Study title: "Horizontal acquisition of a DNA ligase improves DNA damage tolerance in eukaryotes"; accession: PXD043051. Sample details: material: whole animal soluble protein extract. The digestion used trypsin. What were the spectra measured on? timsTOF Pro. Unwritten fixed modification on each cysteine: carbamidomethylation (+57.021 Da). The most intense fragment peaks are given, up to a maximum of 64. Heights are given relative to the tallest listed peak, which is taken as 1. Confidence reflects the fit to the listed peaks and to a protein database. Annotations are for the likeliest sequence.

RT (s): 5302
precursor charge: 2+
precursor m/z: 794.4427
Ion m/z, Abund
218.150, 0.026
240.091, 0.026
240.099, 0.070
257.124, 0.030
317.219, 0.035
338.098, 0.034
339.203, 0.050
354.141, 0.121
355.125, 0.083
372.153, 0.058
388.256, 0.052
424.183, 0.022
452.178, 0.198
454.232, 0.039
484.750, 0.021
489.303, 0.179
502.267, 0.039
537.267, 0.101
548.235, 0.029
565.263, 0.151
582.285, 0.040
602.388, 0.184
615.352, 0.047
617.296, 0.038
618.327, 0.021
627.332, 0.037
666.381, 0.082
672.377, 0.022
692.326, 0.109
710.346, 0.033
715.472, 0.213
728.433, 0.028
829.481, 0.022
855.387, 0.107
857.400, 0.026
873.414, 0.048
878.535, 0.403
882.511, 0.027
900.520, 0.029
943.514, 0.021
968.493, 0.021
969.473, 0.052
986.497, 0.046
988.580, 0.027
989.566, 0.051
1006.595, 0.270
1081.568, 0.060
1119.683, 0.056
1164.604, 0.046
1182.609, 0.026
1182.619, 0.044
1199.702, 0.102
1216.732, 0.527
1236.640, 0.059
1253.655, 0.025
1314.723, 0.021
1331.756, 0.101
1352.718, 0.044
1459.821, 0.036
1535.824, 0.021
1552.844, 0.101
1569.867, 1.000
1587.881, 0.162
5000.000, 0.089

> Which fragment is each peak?
y2 (218.150), y3 (317.219), y4 (388.256), y5 (489.303), y6 (602.388), y7 (715.472), y8 (878.535), y9 (1006.595), y10 (1119.683), y11 (1216.732), y12 (1331.756), y12++ (666.381), y13 (1459.821), b2 (257.124), b3 (372.153), b5 (582.285), b6 (710.346), b7 (873.414), b8 (986.497), y9-H2O (988.580), y9-NH3 (989.566), y11-NH3 (1199.702), y12-NH3 (1314.723), b2-NH3 (240.099), b3-H2O (354.141), b3-NH3 (355.125), b4-NH3 (452.178), b5-NH3 (565.263), b8-H2O (968.493), b8-NH3 (969.473), b9-H2O (1081.568), b10-H2O (1182.619), b11-H2O (1253.655), b12-H2O (1352.718), precursor (1587.881), internal PLQ (339.203), internal QDPL (454.232), internal PLQY (502.267), internal PLQYI (615.352), internal PLQYII (728.433)

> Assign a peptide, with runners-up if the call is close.
QQDPLQYIITAVAK - 99%

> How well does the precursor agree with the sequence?
The theoretical value, m/z 794.4407, yields a relative error of +2.5 ppm.

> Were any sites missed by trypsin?
There are none.

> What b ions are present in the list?
b2, b3, b5, b6, b7 and b8.

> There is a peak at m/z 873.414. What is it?
Peak m/z 873.414 -> b7: the first 7 residues (QQDPLQY), charge 1+.